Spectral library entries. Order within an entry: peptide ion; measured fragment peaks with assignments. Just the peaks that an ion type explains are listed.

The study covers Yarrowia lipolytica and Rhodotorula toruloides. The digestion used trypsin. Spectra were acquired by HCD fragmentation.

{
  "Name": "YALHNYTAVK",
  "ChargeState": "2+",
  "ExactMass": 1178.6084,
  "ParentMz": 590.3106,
  "m_z": [1033.507, 1005.514, 945.512, 934.441, 917.420, 916.432, 863.403, 845.393, 832.430, 762.357, 695.372, 599.293, 581.800, 508.779, 485.251, 473.261, 458.721, 457.254, 423.199, 418.264, 416.719, 317.217, 251.149, 246.181, 235.107, 207.112, 147.112, 136.075, 130.085, 129.101, 110.071],
  "i": [35, 8, 41, 57, 7, 19, 14, 7, 89, 13, 70, 15, 20, 55, 15, 86, 6, 14, 8, 9, 100, 12, 14, 23, 61, 38, 70, 49, 30, 31, 25],
  "ion": ["b9", "a9", "y8", "b8", "b8-NH3", "b8-H2O", "b7", "b7-H2O", "y7", "b6", "y6", "b5", "precursor-NH3++", "y9++", "b4", "y8++", "b8-H2O++", "a4", "b7-H2O++", "y4", "y7++", "y3", "int LH", "y2", "b2", "a2", "y1", "immonium Y", "y1-NH3", "y1-H2O", "immonium H"]
}
Probability correct: 0.99